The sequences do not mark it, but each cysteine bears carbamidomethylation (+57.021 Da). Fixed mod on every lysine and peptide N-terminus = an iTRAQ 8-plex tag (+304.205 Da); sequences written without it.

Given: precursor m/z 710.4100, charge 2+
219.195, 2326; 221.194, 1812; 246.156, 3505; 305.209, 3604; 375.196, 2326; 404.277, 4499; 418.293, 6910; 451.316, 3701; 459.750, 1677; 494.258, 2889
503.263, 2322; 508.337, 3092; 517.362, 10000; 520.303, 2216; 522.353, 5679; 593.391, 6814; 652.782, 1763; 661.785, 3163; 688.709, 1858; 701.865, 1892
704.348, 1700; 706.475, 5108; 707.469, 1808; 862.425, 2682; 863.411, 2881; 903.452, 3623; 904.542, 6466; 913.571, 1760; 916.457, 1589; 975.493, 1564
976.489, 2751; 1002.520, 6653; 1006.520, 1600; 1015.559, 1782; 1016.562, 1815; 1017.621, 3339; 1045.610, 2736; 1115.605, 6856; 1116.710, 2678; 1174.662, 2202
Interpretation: LVTLQADEAR
Conf.: 0.90
Molecular formula: C54[13C]7H106N17[15N]O20 | Error: +1.3 ppm | Explained intensity: 35% | From protein: Uncharacterized protein (PTTT1_LOCUS4008, A0A8J9RZM0) | Position in protein: 82-91 | Species: Phaeodactylum tricornutum | Stretches of unproven order: T3-D7, A9-R10
Explained peaks:
219.195, 2326 [unassigned]; 221.194, 1812 [unassigned]; 246.156, 3505 [y2]; 305.209, 3604 [tag ion]; 375.196, 2326 [y3]; 404.277, 4499 [unassigned]; 418.293, 6910 [b1]; 451.316, 3701 [unassigned]; 459.750, 1677 [unassigned]; 494.258, 2889 [unassigned]
503.263, 2322 [unassigned]; 508.337, 3092 [unassigned]; 517.362, 10000 [b2]; 520.303, 2216 [unassigned]; 522.353, 5679 [unassigned]; 593.391, 6814 [unassigned]; 652.782, 1763 [unassigned]; 661.785, 3163 [unassigned]; 688.709, 1858 [unassigned]; 701.865, 1892 [unassigned]
704.348, 1700 [unassigned]; 706.475, 5108 [unassigned]; 707.469, 1808 [unassigned]; 862.425, 2682 [unassigned]; 863.411, 2881 [unassigned]; 903.452, 3623 [y8]; 904.542, 6466 [unassigned]; 913.571, 1760 [b6-NH3]; 916.457, 1589 [unassigned]; 975.493, 1564 [unassigned]
976.489, 2751 [unassigned]; 1002.520, 6653 [y9]; 1006.520, 1600 [unassigned]; 1015.559, 1782 [unassigned]; 1016.562, 1815 [unassigned]; 1017.621, 3339 [a7]; 1045.610, 2736 [b7]; 1115.605, 6856 [unassigned]; 1116.710, 2678 [unassigned]; 1174.662, 2202 [b8]

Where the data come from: Species: Phaeodactylum tricornutum. Digest: trypsin. These spectra were measured on LTQ Orbitrap Velos.